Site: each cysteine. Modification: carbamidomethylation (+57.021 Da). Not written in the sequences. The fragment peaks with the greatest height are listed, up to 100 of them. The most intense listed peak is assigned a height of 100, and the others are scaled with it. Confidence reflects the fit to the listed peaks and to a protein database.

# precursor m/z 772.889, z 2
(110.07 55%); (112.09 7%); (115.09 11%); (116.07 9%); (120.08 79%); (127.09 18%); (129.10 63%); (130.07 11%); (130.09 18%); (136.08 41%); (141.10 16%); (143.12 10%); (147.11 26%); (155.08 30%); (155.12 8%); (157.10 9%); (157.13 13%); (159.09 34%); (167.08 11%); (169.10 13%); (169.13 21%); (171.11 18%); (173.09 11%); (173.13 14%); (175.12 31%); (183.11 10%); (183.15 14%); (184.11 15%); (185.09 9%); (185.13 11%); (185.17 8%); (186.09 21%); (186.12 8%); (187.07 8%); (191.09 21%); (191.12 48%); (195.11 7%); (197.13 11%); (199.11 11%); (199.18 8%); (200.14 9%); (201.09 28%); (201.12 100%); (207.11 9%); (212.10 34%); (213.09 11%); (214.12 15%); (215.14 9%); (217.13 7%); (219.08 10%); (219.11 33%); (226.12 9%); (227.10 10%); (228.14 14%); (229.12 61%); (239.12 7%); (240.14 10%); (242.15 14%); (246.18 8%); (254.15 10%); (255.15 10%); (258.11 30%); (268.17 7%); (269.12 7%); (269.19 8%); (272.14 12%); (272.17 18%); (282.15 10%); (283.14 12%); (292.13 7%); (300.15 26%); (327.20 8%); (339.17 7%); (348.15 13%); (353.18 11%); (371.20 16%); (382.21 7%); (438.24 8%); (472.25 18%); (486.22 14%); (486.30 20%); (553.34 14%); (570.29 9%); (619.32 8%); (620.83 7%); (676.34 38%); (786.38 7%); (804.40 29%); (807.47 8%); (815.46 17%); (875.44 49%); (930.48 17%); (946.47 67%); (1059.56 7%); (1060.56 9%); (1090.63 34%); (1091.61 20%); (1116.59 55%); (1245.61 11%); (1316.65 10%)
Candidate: DIAEGLAAQGFTVD[Dehydrated]R - 90%
Modifications: dehydration on D14
Backbone bonds with an ion: 13 of 14
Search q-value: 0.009
Source protein: Large ribosomal subunit protein bL9 (rplI, A0A0K2G6G8)
Position in protein: 97-111
Stretches of unproven order: D1-I2
Identified fragments:
R-NH3 immonium 112.09
F immonium 120.08
y1 175.12
a2 201.12
b2 229.12
int GLA 242.15
int AEG 258.11
y2 272.14
b3-H2O 282.15
b3 300.15
y3 371.20
y4 472.25
b5 486.22
y5 619.32
y6 676.34
y7-H2O 786.38
y7 804.40
y8 875.44
y9 946.47
y10 1059.56
y10 iso1 1060.56
y11 1116.59
y12 1245.61
y13 1316.65

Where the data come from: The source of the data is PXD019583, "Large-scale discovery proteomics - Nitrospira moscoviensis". Organism: Nitrospira moscoviensis. Experimental condition: strain: M-1; genome: NZ_CP011801.1; material: cells; medium: NOB mineral salts medium with nitrite; setting: membrane bioreactor, steady state; extract: membrane protein fraction (DDM solubilised). The peptides result from digestion with trypsin. Acquired on Q Exactive.